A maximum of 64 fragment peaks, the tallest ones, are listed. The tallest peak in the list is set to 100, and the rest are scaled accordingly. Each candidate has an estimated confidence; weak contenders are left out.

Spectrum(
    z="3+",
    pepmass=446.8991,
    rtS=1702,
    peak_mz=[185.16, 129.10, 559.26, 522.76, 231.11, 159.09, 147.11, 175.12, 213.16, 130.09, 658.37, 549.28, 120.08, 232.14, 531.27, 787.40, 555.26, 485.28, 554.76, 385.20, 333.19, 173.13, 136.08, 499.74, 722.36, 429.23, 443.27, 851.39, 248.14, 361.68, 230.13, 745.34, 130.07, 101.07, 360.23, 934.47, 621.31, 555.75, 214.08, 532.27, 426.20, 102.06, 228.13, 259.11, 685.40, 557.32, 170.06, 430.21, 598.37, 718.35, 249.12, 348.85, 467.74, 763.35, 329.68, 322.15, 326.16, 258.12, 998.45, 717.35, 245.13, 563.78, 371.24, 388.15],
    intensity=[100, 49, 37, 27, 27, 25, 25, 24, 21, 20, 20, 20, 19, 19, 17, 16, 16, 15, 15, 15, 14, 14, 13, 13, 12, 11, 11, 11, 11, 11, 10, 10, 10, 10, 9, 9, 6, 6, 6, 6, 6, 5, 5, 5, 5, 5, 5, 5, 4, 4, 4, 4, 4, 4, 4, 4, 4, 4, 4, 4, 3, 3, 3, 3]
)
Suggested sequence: LVQFETNM(+15.99)KGR
Reliability: near certain
PTMs: oxidation on M8
Monoisotopic mass: 1337.6762 Da
Error: -0.5 ppm
Intensity explained: 44%
Backbone bonds with an ion: 8 of 10
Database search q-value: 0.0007
Peak assignments:
101.07  imm. Q
102.06  imm. E
120.08  imm. F
175.12  y1
185.16  a2
213.16  b2
232.14  y2
329.68  y6-CH4SO++
360.23  y3
361.68  y6++
426.20  y7++
443.27  y4-CH4SO
467.74  y8-CH4SO++
499.74  y8++
554.76  y9-H2O++
555.26  y9-NH3++
557.32  y5-CH4SO
563.78  y9++
621.31  y5
658.37  y6-CH4SO
722.36  y6
787.40  y7-CH4SO
851.39  y7
934.47  y8-CH4SO

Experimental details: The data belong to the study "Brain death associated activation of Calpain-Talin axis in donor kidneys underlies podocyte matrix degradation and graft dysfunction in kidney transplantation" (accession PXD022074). The material is from Homo sapiens. Sample details: run type: fraction series; material: kidney cortex biopsy, pooled; fraction: gel slice 16. Peptides were produced with trypsin as the protease. For these measurements the instrument was Q Exactive HF.